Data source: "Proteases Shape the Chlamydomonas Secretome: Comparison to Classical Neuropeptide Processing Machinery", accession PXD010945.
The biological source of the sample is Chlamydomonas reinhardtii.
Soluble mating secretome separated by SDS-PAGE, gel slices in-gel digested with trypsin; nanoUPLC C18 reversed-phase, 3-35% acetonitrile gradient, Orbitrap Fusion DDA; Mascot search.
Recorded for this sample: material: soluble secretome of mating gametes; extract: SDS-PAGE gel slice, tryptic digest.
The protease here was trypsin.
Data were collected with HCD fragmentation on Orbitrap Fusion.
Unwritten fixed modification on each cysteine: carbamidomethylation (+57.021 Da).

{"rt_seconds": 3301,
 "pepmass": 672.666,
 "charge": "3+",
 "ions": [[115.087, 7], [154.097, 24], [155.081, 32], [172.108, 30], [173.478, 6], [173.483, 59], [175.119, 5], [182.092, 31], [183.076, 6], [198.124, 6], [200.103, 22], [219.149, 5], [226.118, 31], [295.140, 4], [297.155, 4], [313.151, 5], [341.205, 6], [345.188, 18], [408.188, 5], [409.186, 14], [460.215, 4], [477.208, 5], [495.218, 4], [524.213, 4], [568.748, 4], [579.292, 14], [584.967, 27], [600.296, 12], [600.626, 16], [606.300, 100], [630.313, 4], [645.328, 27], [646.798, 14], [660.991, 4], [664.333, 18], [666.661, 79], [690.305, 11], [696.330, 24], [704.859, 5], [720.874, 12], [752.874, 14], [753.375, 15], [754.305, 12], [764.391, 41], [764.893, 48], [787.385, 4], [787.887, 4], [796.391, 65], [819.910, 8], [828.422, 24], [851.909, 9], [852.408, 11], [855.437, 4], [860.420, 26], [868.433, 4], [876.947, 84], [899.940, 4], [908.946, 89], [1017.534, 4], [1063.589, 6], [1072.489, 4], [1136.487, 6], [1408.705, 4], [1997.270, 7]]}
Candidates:
1. QAPQSLVRPGIDTEDSM[Oxidation]R, 99%
Modified residues: oxidation on M17; Chemical formula: C82H138N26O31S; Calculated mass: 2014.9742 Da; Protein: coproporphyrinogen oxidase (Cpx1, Q9S7V1); Precursor neutral mass: 2014.976 Da
Explained peaks: {"175.12": "y_1", "409.19": "y_3", "524.21": "y_4", "754.31": "y_6", "1136.49": "y_10", "568.75": "y_10 2+", "646.80": "y_11 2+", "696.33": "y_12 2+", "752.87": "y_13 2+", "796.39": "y_14 2+", "860.42": "y_15 2+", "908.95": "y_16 2+", "606.30": "y_16 3+", "200.10": "b_2", "297.16": "b_3", "345.19": "y_3-CH4SO", "460.22": "y_4-CH4SO", "690.31": "y_6-CH4SO", "1072.49": "y_10-CH4SO", "664.33": "y_12-CH4SO 2+", "720.87": "y_13-CH4SO 2+", "764.39": "y_14-CH4SO 2+", "787.39": "y_14-H2O 2+", "828.42": "y_15-CH4SO 2+", "851.91": "y_15-NH3 2+", "876.95": "y_16-CH4SO 2+", "899.94": "y_16-H2O 2+", "182.09": "b_2-H2O", "183.08": "b_2-NH3", "408.19": "b_4-NH3", "495.22": "b_5-NH3", "172.11": "a_2", "666.66": "parent-H2O 3+", "155.08": "PG internal", "198.12": "PQ-CO internal", "226.12": "PQ internal", "295.14": "PQS-H2O internal", "313.15": "PQS internal", "753.38": "y_13 2+ iso1", "764.89": "y_14-CH4SO 2+ iso1", "787.89": "y_14-H2O 2+ iso1", "852.41": "y_15-NH3 2+ iso1"}